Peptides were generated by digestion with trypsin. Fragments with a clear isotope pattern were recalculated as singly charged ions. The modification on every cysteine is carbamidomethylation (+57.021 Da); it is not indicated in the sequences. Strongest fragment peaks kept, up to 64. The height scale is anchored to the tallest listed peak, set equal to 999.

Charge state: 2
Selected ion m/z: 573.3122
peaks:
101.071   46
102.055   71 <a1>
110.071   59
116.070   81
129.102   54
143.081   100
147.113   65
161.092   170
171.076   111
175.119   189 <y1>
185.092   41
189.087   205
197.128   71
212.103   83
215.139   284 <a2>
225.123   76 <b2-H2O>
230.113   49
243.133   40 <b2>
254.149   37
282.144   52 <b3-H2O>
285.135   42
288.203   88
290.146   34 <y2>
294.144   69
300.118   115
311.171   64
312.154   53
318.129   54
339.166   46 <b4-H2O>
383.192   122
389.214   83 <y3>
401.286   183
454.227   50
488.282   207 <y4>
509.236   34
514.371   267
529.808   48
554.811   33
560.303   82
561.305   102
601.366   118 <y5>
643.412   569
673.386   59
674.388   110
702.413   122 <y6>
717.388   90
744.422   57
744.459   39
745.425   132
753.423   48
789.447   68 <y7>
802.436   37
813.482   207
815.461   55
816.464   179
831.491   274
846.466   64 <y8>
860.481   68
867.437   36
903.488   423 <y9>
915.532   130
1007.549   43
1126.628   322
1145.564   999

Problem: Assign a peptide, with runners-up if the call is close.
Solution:
- ELGGSTIVVDR, very high, 99%

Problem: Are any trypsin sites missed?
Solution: Missed sites: 0.

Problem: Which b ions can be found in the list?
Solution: b2.

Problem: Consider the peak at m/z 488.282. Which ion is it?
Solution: m/z 488.282 = y4; the last 4 residues (VVDR), charge 1+.

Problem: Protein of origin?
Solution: RNA-binding protein Musashi homolog 2 isoform X1 (LOC104234800, A0A1U7XAP8, Nicotiana sylvestris), residues 155 to 165; number of other genes with the same peptide: 1.